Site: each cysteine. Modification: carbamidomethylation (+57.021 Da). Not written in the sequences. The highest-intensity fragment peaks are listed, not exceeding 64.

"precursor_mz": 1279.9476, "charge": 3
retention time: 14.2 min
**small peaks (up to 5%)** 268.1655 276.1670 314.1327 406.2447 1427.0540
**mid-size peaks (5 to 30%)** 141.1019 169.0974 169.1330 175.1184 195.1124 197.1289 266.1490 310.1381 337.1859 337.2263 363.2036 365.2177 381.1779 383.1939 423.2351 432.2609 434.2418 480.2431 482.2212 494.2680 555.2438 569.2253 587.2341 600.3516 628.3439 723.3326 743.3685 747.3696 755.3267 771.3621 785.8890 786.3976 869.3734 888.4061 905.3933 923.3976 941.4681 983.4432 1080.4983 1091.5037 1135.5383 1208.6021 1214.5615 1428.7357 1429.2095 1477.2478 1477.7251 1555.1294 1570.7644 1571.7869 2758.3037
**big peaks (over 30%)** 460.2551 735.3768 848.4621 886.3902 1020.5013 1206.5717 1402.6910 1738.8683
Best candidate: DPPAVENYPPPPAPAPTDGSEPAPAPVADGDIPSQFTR (90%)
Elemental formula: C171H253N43O58
Calculated monoisotopic mass: 3836.8170 Da
Precursor mass error: +1.0 ppm
Share of listed intensity explained: 74%
Cleavages seen: 18 of 37
Observed mass: 3836.821 Da
Residues whose order the peaks leave open: D1-P3, E6-N7, P11-E21, P22-A23, P24-A25, P26-V27, G30-D31, P33-Q35
Matched peaks: 735.3768 y6, 848.4621 y7, 1020.5013 y9, 886.3902 b8, 1402.6910 y13, 460.2551 int PPPPA, 1206.5717 y11, 1738.8683 y17, 266.1490 int PPA, 2758.3037 y28, 169.0974 int PA, 365.2177 int PPAV, 1135.5383 y10, 1570.7644 y15, 723.3326 b7, 983.4432 b9, 169.1330 int PV-CO, 141.1019 int PA-CO, 383.1939 int PVAD, 482.2212 int PAPTD, 337.1859 int PAPA, 381.1779 b4, 434.2418 int PPAPA, 363.2036 int PPPA, 1080.4983 b10, 786.3976 y15²⁺ isotope, 480.2431 b5, 423.2351 y3, 310.1381 b3, 175.1184 y1, 197.1289 int PV, 869.3734 b8-NH3, 195.1124 int PP, 785.8890 y15²⁺, 314.1327 int PTD, 276.1670 y2, 268.1655 int PAV

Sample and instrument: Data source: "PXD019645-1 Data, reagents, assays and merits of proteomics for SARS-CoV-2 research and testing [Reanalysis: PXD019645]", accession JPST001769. Proteolytic enzyme: trypsin. Acquired on Orbitrap Fusion Lumos.